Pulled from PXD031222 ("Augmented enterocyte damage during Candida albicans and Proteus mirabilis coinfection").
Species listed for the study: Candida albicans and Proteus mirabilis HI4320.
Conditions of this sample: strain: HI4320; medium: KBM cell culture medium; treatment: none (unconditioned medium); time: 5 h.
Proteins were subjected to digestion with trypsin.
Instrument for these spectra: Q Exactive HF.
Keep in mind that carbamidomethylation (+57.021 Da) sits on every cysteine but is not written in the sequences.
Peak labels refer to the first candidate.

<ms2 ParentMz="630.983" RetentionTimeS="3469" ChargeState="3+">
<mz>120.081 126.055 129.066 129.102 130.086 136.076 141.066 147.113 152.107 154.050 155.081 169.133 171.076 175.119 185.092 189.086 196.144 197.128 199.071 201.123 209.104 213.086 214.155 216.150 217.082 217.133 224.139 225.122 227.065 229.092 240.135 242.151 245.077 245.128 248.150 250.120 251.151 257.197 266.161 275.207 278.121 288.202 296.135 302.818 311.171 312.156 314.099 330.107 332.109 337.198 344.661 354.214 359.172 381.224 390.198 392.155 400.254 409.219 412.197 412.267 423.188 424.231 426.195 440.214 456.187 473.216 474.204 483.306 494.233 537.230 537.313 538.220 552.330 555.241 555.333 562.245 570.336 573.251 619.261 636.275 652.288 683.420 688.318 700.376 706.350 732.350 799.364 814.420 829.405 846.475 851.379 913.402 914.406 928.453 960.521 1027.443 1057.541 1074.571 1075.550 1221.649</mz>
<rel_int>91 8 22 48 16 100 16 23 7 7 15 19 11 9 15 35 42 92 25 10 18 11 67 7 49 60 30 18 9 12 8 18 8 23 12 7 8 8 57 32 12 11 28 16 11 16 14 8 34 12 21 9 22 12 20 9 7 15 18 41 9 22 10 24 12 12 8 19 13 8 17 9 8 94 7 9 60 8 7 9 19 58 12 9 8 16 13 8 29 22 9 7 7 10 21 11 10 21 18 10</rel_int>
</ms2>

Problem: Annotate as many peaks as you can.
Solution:
mz,ion
147.113,y1 +K
275.207,y2 +K
412.267,y3 +H
483.306,y4 +A
570.336,y5 +S
683.420,y6 +L
846.475,y7 +Y
960.521,y8 +N
1074.571,y9 +N
1221.649,y10 +F
242.151,b2 +QL
573.251,b5 +SED
129.102,y1-H2O
130.086,y1-NH3
257.197,y2-H2O
552.330,y5-H2O
1057.541,y9-NH3
224.139,b2-H2O
225.122,b2-NH3
311.171,b3-H2O
312.156,b3-NH3
440.214,b4-H2O
555.241,b5-H2O
652.288,b6-H2O
799.364,b7-H2O
913.402,b8-H2O
1027.443,b9-H2O
214.155,a2
185.092,DP-CO internal
189.086,SE-CO internal
199.071,SE-H2O internal
201.123,LS internal
209.104,AH internal
213.086,DP internal
217.082,SE internal
217.133,PF-CO internal
227.065,ED-H2O internal
229.092,NN internal
245.077,ED internal
245.128,PF internal
266.161,HK internal
296.135,SAH internal
314.099,SED-H2O internal
332.109,SED internal
337.198,AHK internal
359.172,PFN internal
392.155,NNY internal
409.219,LSAH internal
424.231,SAHK internal
473.216,PFNN internal
636.275,PFNNY internal
120.081,F immonium
136.076,Y immonium
914.406,b8-H2O+i

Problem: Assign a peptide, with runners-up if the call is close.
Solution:
- QLSEDPFNNYLSAHKK, probability 99%
Likely interfering peptide: HLNEHGYIVPGLGDAGDK [z=3] - b2 251.151, y4 390.198, b4 494.233, y6 562.245, b6 688.318, y8 732.350, y9 829.405, b7 851.379